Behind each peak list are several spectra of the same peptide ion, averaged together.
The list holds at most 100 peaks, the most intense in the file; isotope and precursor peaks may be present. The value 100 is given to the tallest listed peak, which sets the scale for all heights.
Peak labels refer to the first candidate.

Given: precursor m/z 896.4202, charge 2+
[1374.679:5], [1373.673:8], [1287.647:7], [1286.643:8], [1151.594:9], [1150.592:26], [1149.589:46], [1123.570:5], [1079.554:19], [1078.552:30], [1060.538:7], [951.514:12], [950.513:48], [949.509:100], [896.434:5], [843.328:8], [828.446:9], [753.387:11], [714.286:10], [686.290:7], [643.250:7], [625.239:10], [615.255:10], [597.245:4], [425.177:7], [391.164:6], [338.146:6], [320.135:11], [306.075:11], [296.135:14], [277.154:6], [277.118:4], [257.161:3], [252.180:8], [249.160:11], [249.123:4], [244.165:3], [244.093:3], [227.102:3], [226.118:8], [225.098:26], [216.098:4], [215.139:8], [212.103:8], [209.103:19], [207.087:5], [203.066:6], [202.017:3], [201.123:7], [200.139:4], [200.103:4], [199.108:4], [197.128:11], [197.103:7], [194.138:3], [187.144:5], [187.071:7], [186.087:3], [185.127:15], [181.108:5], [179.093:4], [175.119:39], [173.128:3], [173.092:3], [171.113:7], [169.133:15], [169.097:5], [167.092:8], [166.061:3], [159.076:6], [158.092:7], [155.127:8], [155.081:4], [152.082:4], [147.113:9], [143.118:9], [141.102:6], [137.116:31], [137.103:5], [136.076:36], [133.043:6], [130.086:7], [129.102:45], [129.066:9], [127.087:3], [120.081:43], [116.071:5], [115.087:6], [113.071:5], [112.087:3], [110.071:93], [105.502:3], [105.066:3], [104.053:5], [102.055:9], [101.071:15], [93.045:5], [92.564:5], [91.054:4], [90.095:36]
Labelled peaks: 949.509 [y9] | 110.071 [imm(H)] | 950.513 [y9 M+1] | 1149.589 [y11] | 120.081 [imm(F)] | 175.119 [y1] | 1078.552 [y10] | 225.098 [SH internal] | 1150.592 [y11 M+1] | 1079.554 [y10 M+1] | 209.103 [HA internal] | 169.133 [PV-CO internal] | 296.135 [SHA internal] | 951.514 [y9 M+2] | 320.135 [HAE-H2O internal] | 306.075 [b3] | 197.128 [PV internal] | 753.387 [y7] | 615.255 [a6] | 625.239 [b6-H2O] | 714.286 [b7] | 143.118 [AV-CO internal] | 102.055 [imm(E)] | 1151.594 [y11 M+2] | 843.328 [b8] | 1373.673 [y13] | 1286.643 [y12] | 197.103 [SH-CO internal] | 686.290 [a7] | 158.092 [y1-NH3] | 425.177 [SHAE internal] | 171.113 [AV internal] | 643.250 [b6] | 1060.538 [y10-H2O] | 201.123 [IS internal] | 1287.647 [y12 M+1] | 338.146 [HAE internal] | 203.066 [b2] | 1374.679 [y13 M+1] | 181.108 [HA-CO internal] | 207.087 [SH-H2O internal] | 199.108 [EP-CO internal] | 227.102 [EP internal] | 112.087 [imm(R-NH3)] | 257.161 [y2-NH3] | 173.128 [IS-CO internal]
Putative IDs: {"SN(+0.98)CISHAEPVSSSFAVR": "secure"}
Molecular formula: C75H118N22O27S; Calculated monoisotopic mass: 1790.8257 Da; Cleavages seen: 9 of 16; Protein match: Aspartate carbamoyltransferase regulatory chain (pyrI, P0A7F3); Species: Escherichia coli; Stretches of unproven order: S1-N2, P9-V10, S11-V16

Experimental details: The sample analysed here came from Escherichia coli. Fragmentation: HCD.